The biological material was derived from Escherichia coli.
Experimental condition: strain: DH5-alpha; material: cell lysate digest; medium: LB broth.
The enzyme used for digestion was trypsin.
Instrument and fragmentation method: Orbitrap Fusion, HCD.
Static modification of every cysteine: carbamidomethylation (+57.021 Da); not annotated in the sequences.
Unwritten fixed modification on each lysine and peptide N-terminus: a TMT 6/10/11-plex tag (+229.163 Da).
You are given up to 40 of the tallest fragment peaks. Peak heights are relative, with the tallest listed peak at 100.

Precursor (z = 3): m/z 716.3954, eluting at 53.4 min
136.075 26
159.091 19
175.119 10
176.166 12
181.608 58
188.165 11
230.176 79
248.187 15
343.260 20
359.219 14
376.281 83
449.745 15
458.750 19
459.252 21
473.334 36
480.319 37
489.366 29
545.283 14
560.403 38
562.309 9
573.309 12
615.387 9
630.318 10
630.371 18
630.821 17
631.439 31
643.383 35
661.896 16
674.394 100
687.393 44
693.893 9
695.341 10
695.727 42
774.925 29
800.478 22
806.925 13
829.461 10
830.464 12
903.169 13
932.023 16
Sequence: LHYWSLDDEQAAIK
Confidence: confident, 99%
Competing matches: none close
Modified residues: only the fixed ones
Chemical formula: C93[13C]8H153N21[15N]2O28
Theoretical neutral mass: 2146.1464 Da
Mass error: +8.3 ppm
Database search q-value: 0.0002
Protein: Protein FdhE (fdhE, Q8X8B9)
Protein positions: 238-251
Taxon: Escherichia coli
Observed mass: 2146.164 Da
Order taken from the database: L6-D8, E9-Q10
Explained peaks:
136.08,imm. Y
159.09,imm. W
343.26,b1
376.28,y1
449.75,b5-H2O^2
458.75,b5^2
459.25,b5^2 iso1
480.32,b2
489.37,y2
560.40,y3
615.39,a3
630.32,b8^2
631.44,y4
643.38,b3
829.46,b4